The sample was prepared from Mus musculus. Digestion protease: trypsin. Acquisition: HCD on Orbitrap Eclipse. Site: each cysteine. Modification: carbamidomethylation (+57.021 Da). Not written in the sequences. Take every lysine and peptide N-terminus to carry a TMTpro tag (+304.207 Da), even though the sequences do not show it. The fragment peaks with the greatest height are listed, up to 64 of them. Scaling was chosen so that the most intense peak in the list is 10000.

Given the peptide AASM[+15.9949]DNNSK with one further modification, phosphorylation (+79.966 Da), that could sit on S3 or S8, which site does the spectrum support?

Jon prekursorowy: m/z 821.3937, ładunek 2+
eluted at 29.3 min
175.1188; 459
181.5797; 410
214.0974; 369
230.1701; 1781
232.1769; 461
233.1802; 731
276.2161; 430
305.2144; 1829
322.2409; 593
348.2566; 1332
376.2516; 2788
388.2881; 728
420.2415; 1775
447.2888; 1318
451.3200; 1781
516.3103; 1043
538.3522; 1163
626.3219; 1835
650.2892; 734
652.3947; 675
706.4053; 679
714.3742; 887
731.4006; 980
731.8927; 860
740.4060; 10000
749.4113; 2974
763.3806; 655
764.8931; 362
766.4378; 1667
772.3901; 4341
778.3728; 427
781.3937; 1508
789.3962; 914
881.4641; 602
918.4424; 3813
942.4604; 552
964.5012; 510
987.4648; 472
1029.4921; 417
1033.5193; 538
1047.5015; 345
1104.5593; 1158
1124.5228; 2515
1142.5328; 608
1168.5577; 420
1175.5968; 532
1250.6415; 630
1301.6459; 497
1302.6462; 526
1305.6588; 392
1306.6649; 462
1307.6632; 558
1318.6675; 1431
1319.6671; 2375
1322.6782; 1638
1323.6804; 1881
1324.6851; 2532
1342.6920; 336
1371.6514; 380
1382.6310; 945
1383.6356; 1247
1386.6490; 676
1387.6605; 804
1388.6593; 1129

Ion(s) y2+ at 538.3522, y3+ at 652.3947 and y4+ at 766.4378: match for S3, no match for S8. The site turns out to be S3: AAS[+79.9663]M[+15.9949]DNNSK.

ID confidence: confident, 99%
Annotated peaks: tag ion = 305.2144, a1+ = 348.2566, b1+ = 376.2516, b2+ = 447.2888, y1+ = 451.3200, b3-H3PO4+ = 516.3103, y2+ = 538.3522, y3+ = 652.3947, y4-NH3+ = 749.4113, y4+ = 766.4378, b5-H3PO4+ = 778.3728, parent-CH4SO++ = 789.3962, y5+ = 881.4641, y6-CH4SO+ = 964.5012, y8-H3PO4+ = 1168.5577